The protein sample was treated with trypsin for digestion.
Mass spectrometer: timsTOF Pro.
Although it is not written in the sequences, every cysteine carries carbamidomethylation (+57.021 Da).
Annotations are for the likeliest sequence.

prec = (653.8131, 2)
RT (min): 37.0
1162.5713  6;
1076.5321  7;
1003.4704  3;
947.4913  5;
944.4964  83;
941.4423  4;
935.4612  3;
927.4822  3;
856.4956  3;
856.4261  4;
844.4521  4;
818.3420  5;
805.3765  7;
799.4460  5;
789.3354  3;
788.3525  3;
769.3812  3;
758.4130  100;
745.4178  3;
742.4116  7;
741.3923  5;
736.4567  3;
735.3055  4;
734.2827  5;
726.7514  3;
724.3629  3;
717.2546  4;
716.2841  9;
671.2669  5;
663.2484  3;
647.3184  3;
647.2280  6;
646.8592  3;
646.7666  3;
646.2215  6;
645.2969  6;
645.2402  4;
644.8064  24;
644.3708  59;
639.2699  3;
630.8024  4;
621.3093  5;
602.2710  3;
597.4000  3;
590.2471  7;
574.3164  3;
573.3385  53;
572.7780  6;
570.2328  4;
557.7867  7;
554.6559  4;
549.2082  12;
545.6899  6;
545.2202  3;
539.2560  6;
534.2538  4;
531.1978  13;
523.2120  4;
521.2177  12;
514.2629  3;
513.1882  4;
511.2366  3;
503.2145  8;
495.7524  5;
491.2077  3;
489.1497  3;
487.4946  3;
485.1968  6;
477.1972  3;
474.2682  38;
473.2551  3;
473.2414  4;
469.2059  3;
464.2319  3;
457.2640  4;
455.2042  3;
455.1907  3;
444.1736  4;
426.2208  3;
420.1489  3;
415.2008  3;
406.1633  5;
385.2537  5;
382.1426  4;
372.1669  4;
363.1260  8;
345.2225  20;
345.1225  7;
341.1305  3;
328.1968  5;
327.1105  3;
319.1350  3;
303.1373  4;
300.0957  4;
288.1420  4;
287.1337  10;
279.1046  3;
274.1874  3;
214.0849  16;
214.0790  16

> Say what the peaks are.
274.19 -> y2 +VR | 345.22 -> y3 +A | 474.27 -> y4 +E | 573.34 -> y5 +V | 644.37 -> y6 +A | 758.41 -> y7 +N | 944.50 -> y8 +W | 1162.57 -> y10 +SM | 363.13 -> b4 | 549.21 -> b5 +W | 663.25 -> b6 +N | 734.28 -> b7 +A | 328.20 -> y3-NH3 | 741.39 -> y7-NH3 | 927.48 -> y8-NH3 | 464.23 -> y8-NH3^2+ | 572.78 -> y10-H2O^2+ | 214.08 -> b3-H2O | 345.12 -> b4-H2O | 531.20 -> b5-H2O | 645.24 -> b6-H2O | 646.22 -> b6-NH3 | 716.28 -> b7-H2O | 717.25 -> b7-NH3 | 521.22 -> a5 | 644.81 -> prec-H2O^2+ | 645.30 -> prec-NH3^2+ | 372.17 -> internal WNA

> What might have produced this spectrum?
GSSMWNAVEAVR (secure, 99%)

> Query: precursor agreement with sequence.
The deviation from the calculated m/z of 653.8141 is -1.5 ppm.

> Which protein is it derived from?
Phosphate acyltransferase (plsX, Q9A8I5), residues 84 to 95.

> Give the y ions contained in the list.
y2, y3, y4, y5, y6, y7, y8 and y10.

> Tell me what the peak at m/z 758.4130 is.
Peak at m/z 758.4130, assigned y7: the last 7 residues (NAVEAVR), charge 1+.